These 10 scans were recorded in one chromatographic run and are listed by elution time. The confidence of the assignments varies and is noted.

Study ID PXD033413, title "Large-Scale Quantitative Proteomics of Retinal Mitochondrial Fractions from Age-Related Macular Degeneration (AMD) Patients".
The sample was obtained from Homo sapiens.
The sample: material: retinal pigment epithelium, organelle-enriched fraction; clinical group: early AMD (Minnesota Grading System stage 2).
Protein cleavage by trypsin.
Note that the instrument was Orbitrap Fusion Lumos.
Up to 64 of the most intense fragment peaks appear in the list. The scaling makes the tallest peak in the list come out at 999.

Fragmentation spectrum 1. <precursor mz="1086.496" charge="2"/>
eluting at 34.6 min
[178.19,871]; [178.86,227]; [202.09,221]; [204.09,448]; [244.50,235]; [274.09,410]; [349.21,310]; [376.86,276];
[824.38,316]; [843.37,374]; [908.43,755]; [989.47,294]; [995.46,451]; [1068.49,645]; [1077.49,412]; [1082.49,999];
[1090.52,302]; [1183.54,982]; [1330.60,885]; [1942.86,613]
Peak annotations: 349.21 (y3) | 908.43 (y9) | 995.46 (y10) | 1082.49 (y11) | 1183.54 (y12) | 1330.60 (y13) | 1942.86 (y19) | 989.47 (b9) | 1090.52 (b10) | 824.38 (b8-H2O) | 1077.49 (p-H2O^2)
Interpretation: TKSEN[-17.0265]GLEFTSSGSANTETTK 0.35

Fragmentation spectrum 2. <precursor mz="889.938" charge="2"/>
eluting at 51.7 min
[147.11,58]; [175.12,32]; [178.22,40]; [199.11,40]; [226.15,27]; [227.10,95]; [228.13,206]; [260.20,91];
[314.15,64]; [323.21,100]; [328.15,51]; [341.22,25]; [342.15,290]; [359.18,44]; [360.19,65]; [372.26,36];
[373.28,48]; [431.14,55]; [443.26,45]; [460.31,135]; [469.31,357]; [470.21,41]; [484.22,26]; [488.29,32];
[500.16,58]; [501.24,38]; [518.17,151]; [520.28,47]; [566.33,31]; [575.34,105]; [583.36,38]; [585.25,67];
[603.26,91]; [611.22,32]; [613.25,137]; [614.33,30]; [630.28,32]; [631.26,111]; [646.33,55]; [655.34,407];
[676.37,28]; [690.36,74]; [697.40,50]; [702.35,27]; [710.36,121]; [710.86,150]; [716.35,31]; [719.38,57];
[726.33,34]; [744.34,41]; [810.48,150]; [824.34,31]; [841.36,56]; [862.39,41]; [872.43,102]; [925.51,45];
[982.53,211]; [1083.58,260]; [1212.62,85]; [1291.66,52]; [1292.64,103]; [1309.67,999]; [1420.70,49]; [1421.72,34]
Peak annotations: 147.11 (y1) | 372.26 (y3) | 469.31 (y4) | 583.36 (y5) | 697.40 (y6) | 810.48 (y7) | 925.51 (y8) | 982.53 (y9) | 1083.58 (y10) | 1212.62 (y11) | 1309.67 (y12) | 655.34 (y12^2) | 1420.70 (y13) | 710.86 (y13^2) | 359.18 (b3) | 470.21 (b4) | 566.33 (y5-NH3) | 1291.66 (y12-H2O) | 1292.64 (y12-NH3) | 646.33 (y12-H2O^2) | 702.35 (y13-NH3^2) | 199.11 (int. PE-CO) | 226.15 (int. PK) | 227.10 (int. PE) | 228.13 (int. LN) | 323.21 (int. PPK) | 328.15 (int. PET)
Interpretation: C[+57.0215]VVQ[-17.0265]PETGDLNNPPKK 0.70

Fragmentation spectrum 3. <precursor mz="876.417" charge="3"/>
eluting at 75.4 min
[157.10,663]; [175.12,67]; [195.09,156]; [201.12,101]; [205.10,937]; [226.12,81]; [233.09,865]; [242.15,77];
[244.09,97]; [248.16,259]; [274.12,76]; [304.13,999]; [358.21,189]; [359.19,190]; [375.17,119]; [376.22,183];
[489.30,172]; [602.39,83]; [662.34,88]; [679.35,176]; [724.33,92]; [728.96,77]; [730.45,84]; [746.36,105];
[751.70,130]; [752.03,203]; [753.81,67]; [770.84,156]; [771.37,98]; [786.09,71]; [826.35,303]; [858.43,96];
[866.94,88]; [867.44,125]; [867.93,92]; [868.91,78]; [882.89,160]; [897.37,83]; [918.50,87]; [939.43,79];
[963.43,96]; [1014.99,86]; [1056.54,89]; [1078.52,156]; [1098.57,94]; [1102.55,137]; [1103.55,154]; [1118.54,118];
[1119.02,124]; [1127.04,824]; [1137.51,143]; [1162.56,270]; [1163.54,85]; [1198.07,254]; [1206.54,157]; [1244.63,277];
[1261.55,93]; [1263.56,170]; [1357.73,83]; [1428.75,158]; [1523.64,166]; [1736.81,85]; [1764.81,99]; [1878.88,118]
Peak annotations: 248.16 (y2) | 376.22 (y3) | 489.30 (y4) | 602.39 (y5) | 730.45 (y6) | 918.50 (y8) | 1078.52 (y19^2) | 1127.04 (y20^2) | 1162.56 (y21^2) | 1198.07 (y22^2) | 233.09 (b2) | 304.13 (b3) | 375.17 (b4) | 358.21 (y3-H2O) | 359.19 (y3-NH3) | 1118.54 (y20-NH3^2) | 205.10 (a2) | 201.12 (int. SL) | 226.12 (int. PQ) | 242.15 (int. QL) | 244.09 (int. QD) | 274.12 (int. MAA)
Interpretation: TMAAPQDSLRPGEED[-18.0106]EGMQLLQTK 0.15 / TMAAPQD[-18.0106]SLRPGEEDEGMQLLQTK 0.10
Too few site-determining ions to place the modification firmly.

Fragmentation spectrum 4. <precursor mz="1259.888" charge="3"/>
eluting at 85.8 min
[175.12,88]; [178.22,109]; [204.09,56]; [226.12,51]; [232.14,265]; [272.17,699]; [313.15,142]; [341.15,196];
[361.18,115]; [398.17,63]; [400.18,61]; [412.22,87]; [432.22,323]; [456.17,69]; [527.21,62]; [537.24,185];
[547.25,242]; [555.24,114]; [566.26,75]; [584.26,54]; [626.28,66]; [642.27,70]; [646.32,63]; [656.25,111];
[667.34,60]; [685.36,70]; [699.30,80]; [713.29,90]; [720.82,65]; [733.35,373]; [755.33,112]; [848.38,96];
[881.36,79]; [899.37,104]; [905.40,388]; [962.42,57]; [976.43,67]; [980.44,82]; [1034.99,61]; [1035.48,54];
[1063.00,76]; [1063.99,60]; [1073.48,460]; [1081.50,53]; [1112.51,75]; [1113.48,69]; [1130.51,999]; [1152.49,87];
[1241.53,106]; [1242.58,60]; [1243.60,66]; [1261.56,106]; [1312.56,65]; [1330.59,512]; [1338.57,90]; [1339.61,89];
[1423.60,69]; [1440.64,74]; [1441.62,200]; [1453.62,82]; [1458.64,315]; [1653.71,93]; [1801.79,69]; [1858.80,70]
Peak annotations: 175.12 (y1) | 232.14 (y2) | 361.18 (y3) | 432.22 (y4) | 547.25 (y5) | 646.32 (y6) | 733.35 (y7) | 848.38 (y8) | 905.40 (y9) | 976.43 (y10) | 1073.48 (y11) | 537.24 (y11^2) | 1130.51 (y12) | 1330.59 (y14) | 1458.64 (y15) | 1063.00 (y22^2) | 555.24 (b6) | 626.28 (b7) | 755.33 (b8) | 980.44 (b11) | 1152.49 (b13) | 1338.57 (b15) | 1453.62 (b16) | 1653.71 (b18) | 1112.51 (y12-H2O) | 1113.48 (y12-NH3) | 1241.53 (y13-H2O) | 1312.56 (y14-H2O) | 1440.64 (y15-H2O) | 1441.62 (y15-NH3) | 720.82 (y15-H2O^2) | 1261.56 (y26-NH3^2) | 341.15 (b4-H2O) | 962.42 (b11-H2O) | 226.12 (int. GPA) | 400.18 (int. LGDN)
Interpretation: VGDSVD[-18.0106]AEGPAGDSVDAEGPLGDNIQAEGPAGDSVDAEGR 0.40 / VGD[-18.0106]SVDAEGPAGDSVDAEGPLGDNIQAEGPAGDSVDAEGR 0.35 / VGDS[-18.0106]VDAEGPAGDSVDAEGPLGDNIQAEGPAGDSVDAEGR 0.10
Too few site-determining ions to place the modification firmly.
Source protein: Chloride intracellular channel protein 6 (CLIC6, Q96NY7)

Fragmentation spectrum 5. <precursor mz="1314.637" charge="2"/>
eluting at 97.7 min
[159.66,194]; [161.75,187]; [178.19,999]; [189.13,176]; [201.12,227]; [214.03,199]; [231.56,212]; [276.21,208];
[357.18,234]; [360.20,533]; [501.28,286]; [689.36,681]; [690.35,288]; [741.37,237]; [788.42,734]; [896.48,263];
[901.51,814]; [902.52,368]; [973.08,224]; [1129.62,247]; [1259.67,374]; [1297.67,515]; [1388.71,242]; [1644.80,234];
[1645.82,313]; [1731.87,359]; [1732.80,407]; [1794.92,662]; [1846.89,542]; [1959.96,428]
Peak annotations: 360.20 (y3) | 689.36 (y6) | 788.42 (y7) | 901.51 (y8) | 1129.62 (y10) | 1644.80 (y14) | 1731.87 (y15) | 1846.89 (y16) | 1959.96 (y17) | 201.12 (int. VT)
Interpretation: GALNGQGALN[+0.9840]SQEEEEVIVTEVGQR 0.40 / GALNGQGALNSQ[+0.9840]EEEEVIVTEVGQR 0.30 / GALN[+0.9840]GQGALNSQEEEEVIVTEVGQR 0.10
Too few site-determining ions to place the modification firmly.

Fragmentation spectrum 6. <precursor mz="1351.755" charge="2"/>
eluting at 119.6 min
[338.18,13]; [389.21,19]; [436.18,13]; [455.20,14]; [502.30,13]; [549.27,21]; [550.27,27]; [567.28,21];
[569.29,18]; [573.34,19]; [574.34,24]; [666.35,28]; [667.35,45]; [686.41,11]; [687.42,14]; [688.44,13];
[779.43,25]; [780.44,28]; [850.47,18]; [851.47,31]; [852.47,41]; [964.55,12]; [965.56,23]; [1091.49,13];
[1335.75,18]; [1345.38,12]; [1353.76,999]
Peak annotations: no assignments
Interpretation: no confident match

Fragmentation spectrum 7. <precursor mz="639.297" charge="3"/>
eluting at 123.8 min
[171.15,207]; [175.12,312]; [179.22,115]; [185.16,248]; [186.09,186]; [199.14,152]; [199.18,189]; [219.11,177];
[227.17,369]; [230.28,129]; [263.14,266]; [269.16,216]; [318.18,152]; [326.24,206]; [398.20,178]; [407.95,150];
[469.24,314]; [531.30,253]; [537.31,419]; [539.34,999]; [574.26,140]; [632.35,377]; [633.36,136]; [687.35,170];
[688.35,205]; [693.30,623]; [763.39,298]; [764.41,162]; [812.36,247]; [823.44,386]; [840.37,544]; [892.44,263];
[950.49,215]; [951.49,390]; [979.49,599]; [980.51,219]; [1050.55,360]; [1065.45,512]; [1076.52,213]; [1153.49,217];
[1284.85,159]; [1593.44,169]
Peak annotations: 175.12 (y1) | 531.30 (y4) | 632.35 (y5) | 763.39 (y6) | 892.44 (y7) | 1076.52 (y9) | 693.30 (b5) | 840.37 (b6) | 1153.49 (b9)
Interpretation: YRD[-18.0106]FEFPSEMTGIWR 0.75 / YRDFE[-18.0106]FPSEMTGIWR 0.10
Too few site-determining ions to place the modification firmly.
Source protein: Chloride intracellular channel protein 6 (CLIC6, Q96NY7)

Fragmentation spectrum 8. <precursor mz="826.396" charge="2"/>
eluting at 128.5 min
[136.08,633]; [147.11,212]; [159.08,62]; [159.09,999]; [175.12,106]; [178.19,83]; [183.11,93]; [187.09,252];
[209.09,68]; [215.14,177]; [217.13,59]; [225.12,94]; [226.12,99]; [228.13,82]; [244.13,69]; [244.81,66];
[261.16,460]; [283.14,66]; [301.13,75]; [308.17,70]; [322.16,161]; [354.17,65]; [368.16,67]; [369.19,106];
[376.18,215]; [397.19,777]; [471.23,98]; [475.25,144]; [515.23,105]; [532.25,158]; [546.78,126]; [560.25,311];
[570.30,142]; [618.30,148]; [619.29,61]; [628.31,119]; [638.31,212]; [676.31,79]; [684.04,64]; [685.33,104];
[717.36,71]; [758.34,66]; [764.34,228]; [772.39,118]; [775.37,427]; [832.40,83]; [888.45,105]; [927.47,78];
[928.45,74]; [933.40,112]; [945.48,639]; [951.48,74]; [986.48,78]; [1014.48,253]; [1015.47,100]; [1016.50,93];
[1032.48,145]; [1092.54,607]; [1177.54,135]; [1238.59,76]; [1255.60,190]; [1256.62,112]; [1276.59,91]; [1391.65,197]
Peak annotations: 147.11 (y1) | 261.16 (y2) | 376.18 (y3) | 475.25 (y4) | 638.31 (y5) | 775.37 (y6) | 888.45 (y7) | 945.48 (y8) | 1092.54 (y9) | 546.78 (y9^2) | 1255.60 (y10) | 628.31 (y10^2) | 397.19 (b3) | 560.25 (b4) | 764.34 (b6) | 1014.48 (b8) | 1177.54 (b9) | 1391.65 (b11) | 244.13 (y2-NH3) | 758.34 (y6-NH3) | 927.47 (y8-H2O) | 928.45 (y8-NH3) | 1238.59 (y10-NH3) | 183.11 (a2) | 369.19 (a3) | 532.25 (a4) | 986.48 (a8) | 301.13 (int. HY) | 368.16 (int. YFG) | 471.23 (int. GLHY) | 136.08 (imm. Y) | 159.09 (imm. W)
Interpretation: [-18.0106]-EVWYFGLHYVDNK 0.75

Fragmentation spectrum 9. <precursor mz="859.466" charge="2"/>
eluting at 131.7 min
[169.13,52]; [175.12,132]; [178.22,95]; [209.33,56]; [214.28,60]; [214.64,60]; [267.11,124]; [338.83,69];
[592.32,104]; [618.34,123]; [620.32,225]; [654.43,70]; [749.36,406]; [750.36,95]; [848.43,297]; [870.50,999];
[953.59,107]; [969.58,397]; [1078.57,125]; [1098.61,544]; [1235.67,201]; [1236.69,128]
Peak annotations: 175.12 (y1) | 870.50 (y8) | 969.58 (y9) | 1098.61 (y10) | 1235.67 (y11) | 618.34 (y11^2) | 620.32 (b5) | 749.36 (b6) | 848.43 (b7) | 592.32 (a5) | 267.11 (int. HE)
Interpretation: C[+39.9949]LLLHEVPTGEIVVR 0.35

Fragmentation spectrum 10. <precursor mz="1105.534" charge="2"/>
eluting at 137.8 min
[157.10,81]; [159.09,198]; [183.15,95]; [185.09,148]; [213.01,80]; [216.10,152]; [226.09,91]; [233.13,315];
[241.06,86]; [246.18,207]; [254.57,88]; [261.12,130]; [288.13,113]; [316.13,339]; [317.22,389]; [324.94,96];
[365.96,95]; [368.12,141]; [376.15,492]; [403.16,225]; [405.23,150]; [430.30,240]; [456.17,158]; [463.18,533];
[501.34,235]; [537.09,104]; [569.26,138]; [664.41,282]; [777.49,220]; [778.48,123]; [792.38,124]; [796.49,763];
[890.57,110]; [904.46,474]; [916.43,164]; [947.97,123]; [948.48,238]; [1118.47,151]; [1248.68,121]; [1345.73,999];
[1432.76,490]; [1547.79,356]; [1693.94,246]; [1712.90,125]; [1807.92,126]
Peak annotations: no assignments
Interpretation: unknown